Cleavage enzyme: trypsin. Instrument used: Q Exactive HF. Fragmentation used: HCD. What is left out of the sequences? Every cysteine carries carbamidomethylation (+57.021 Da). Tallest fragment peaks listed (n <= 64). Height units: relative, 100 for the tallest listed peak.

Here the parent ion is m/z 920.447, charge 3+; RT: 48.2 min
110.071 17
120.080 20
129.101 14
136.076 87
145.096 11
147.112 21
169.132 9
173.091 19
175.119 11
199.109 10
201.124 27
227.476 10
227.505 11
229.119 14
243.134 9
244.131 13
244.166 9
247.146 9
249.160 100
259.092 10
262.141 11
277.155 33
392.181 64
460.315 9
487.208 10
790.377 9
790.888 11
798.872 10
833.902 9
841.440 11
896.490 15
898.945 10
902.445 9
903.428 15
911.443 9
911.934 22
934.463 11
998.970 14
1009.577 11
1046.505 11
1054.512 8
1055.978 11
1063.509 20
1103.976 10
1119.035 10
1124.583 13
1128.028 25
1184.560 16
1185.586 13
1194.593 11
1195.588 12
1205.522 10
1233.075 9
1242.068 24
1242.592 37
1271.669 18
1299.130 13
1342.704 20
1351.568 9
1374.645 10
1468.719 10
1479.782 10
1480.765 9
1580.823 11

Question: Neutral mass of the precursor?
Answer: Computed: 2758.319 Da. Method: (m/z − 1.00728) × 3.

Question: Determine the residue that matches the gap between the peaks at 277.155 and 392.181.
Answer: Between the peaks lies a gap of 115.026, matching aspartate (D), for which the residue mass is 115.027.

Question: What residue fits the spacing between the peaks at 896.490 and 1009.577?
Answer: The two peaks differ by 113.087; this matches leucine or isoleucine (L/I), residue mass 113.084.

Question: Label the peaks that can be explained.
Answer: imm H (110.071), imm F (120.080), y1-H2O (129.101), imm Y (136.076), y1 (147.112), int SI (201.124), int LD (229.119), int LE (243.134), a2 (249.160), int EE (259.092), b2 (277.155), b3 (392.181), y4 (460.315), y15++ (841.440), y8 (896.490), y16++ (898.945), y17++ (934.463), y9 (1009.577), y19-H2O++ (1054.512), y19++ (1063.509), y20-H2O++ (1119.035), y20++ (1128.028), y21++ (1184.560), y22-H2O++ (1233.075), y22++ (1242.068), y11 (1271.669), y12 (1342.704), y13 (1479.782), y14 (1580.823)

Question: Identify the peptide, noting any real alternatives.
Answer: YLDLEEEADTTHAFDLGQNHSILK
Match confidence: 99%